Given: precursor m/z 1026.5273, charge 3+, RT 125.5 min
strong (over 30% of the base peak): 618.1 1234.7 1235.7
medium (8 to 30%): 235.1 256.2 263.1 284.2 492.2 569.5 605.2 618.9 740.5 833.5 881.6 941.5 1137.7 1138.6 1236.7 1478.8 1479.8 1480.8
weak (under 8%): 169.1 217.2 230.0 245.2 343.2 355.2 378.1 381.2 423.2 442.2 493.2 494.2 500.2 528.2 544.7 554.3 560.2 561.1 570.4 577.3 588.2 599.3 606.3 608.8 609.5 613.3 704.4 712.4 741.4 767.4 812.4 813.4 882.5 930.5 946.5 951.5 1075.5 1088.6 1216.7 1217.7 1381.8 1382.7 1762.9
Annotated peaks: 284.2 = y(2) +HK; 355.2 = y(3) +A; 812.4 = y(8); 941.5 = y(9) +E; 1137.7 = y(11) +PV; 1234.7 = y(12) +P; 618.1 = y(12)^2+; 1381.8 = y(13) +F; 1478.8 = y(14) +P; 881.6 = y(16)^2+ +PW; 263.1 = b(2) +DF; 378.1 = b(3) +D; 492.2 = b(4) +N; 605.2 = b(5) +I; 704.4 = b(6) +V; 946.5 = b(8) +EL; 1075.5 = b(9) +E; 1216.7 = y(12)-18; 245.2 = b(2)-18; 235.1 = a(2); 577.3 = a(5); 569.5 = y(5) or y(11)^2+; 493.2 = b(4) isotope; 606.3 = b(5) isotope; 813.4 = y(8) isotope; 1138.6 = y(11) isotope; 1217.7 = y(12)-18 isotope; 1235.7 = y(12) isotope; 1479.8 = y(14) isotope
Best match: DFDNIVELELGAPWPFPPVEATATLAHK, 99%
Chemical formula: C144H213N33O42
Theoretical neutral mass: 3076.5546 Da
Mass error: +1.8 ppm
Explained intensity: 66%
Species: Solanum lycopersicum
Observed mass: 3076.560 Da
Residues the ladder does not order: D1-F2, E7-L8, L10-A12, P13-W14, P18-V19, A21-L25, H27-K28

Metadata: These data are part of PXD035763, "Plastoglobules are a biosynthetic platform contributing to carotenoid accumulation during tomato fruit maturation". This sample is of Solanum lycopersicum origin. Recorded for this sample: strain: Micro-Tom; material: fruit plastoglobules. Enzymatic digestion was performed using trypsin. Measured on Orbitrap Exploris 480. Low-resolution MS/MS; allow 0.5 m/z on fragment masses.